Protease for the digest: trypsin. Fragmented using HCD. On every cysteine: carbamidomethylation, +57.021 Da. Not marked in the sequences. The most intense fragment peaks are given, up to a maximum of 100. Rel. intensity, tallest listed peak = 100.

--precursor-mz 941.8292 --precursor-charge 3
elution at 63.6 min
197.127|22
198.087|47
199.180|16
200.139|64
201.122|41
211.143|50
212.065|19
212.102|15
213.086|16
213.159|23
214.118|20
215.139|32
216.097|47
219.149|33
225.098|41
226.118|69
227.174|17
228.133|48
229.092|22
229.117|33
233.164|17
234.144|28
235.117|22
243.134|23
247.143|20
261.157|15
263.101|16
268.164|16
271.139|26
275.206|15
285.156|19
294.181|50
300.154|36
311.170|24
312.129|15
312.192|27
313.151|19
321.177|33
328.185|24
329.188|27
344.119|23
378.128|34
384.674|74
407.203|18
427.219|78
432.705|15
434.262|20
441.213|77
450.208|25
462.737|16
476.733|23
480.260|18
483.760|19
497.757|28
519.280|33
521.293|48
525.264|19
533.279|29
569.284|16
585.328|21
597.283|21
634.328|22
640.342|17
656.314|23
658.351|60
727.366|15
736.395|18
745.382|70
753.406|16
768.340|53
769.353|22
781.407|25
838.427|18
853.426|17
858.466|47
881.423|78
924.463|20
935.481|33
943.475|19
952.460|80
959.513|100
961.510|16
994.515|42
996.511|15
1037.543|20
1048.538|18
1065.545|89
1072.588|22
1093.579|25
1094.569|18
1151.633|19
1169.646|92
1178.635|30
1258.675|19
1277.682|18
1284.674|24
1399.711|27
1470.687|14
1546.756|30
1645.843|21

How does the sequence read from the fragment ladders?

Precursor (3+) at m/z 941.8292: neutral mass 2822.466 Da.

Here is the y series, read from the C-terminus and starting from water plus a proton (19.018):
y2 234.144: +215.126 = a gap that may be K + S (this step gives no order)
y3 321.177: +87.033 = S
y4 434.262: +113.085 = L/I
y5 521.293: +87.031 = S
y6 658.351: +137.058 = H
y7 745.382: +87.031 = S
y8 858.466: +113.084 = L/I
y9 959.513: +101.047 = T
y10 1072.588: +113.075 = L/I
y11 1169.646: +97.058 = P
y12 1284.674: +115.028 = D
y13 1399.711: +115.037 = D
y15 1645.843: +246.132 = a gap that may be F + V (this step gives no order)
Mass difference, last y ion to MH+: 1177.63 = a gap, not read here

From a start of one proton (1.007), the b ions read from the N-terminal end:
b(n) 634.328: +633.321 = a gap, not read here
b(n) 781.407: +147.079 = F
b(n) 838.427: +57.020 = G
b(n) 952.460: +114.033 = N
b(n) 1065.545: +113.085 = L/I
b(n) 1178.635: +113.090 = L/I

Putting the steps together: [633.321]FGNLL[246.132]DDPLTLSHSLS[215.126]. This is not a full sequence. Any L could be I.

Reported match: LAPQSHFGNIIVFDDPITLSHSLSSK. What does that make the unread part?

LAPQSH weighs 633.323, for the gap of 633.321.
VF weighs 246.137, for the gap of 246.132.
SK weighs 215.127, for the gap of 215.126.
Peptide mass: 2822.460 Da (calculated).

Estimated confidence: near certain
Matched peaks: 959.513 y9; 1169.646 y11; 1065.545 b10; 952.460 b9; 427.219 DPIT internal; 745.382 y7; 658.351 y6; 294.181 PIT-18 internal; 521.293 y5; 858.466 y8; 378.128 FDD internal; 321.177 y3; 1178.635 b11; 1546.756 y14; 533.279 b10^2; 234.144 y2; 1399.711 y13; 312.192 PIT internal; 450.208 PQSH internal; 781.407 b7; 1284.674 y12; 476.733 b9^2; 634.328 b6; 1072.588 y10; 1645.843 y15; 585.328 y11^2; 924.463 b17-17^2; 434.262 y4; 1151.633 y11-18; 285.156 GNI internal; 313.151 PQS internal; 480.260 y9^2; 838.427 b8; 1277.682 b12; 640.342 y6-18; 753.406 a7; 727.366 y7-18; 312.129 SHS internal